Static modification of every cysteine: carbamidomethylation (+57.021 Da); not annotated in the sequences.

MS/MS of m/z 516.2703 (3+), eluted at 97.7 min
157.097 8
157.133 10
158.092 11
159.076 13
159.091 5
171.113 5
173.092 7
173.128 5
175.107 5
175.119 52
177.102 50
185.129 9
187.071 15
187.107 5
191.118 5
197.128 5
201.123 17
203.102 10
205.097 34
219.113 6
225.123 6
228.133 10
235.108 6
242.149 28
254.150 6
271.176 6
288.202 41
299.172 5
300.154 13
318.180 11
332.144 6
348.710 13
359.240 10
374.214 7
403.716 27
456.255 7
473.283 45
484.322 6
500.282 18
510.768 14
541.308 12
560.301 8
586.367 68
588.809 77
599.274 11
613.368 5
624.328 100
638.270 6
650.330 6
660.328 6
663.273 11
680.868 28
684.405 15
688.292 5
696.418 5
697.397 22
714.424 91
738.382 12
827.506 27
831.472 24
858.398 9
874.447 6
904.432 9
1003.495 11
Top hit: ADIAGVVDRFEQAR
Reliability: confident, 99%
Formula: C66H107N21O22
Monoisotopic mass: 1545.7900 Da
Matched intensity: 39%
Cleavages seen: 10 of 13
Protein: Methyltransferase domain-containing protein (SPO2208, Q5LRC1)
Protein's organism: Ruegeria pomeroyi
Observed mass: 1545.789 Da
Order not shown by the fragments: V7-D8, F10-E11, Q12-A13
Fragment ions:
mz,ion
158.092,y(1)-NH3+
159.076,a(2)+
175.119,y(1)+
187.071,b(2)+
228.133,internal AGV
242.149,internal IAG
300.154,b(3)+
374.214,y(3)+
403.716,y(6)++
510.768,y(8)++
560.301,y(9)++
588.809,y(10)++
624.328,y(11)++
650.330,y(5)+
680.868,y(12)++
738.382,y(13)++
904.432,y(7)-NH3+
1003.495,y(8)-NH3+
Probably co-isolated: GFIQLNALR [z=2] - b(2)+ 205.097, y(2)+ 288.202, b(3)+ 318.180, y(3)+ 359.240, y(4)+ 473.283, y(5)+ 586.367, y(6)+ 714.424, y(7)+ 827.506

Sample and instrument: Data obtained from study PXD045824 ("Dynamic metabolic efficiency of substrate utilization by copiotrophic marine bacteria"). Organisms in this study: Alteromonas macleodii and Ruegeria pomeroyi DSS-3. Recorded for this sample: strain: DSS-3; material: cells; medium: acetate. Protein digestion was performed with trypsin. The instrument was Orbitrap Fusion.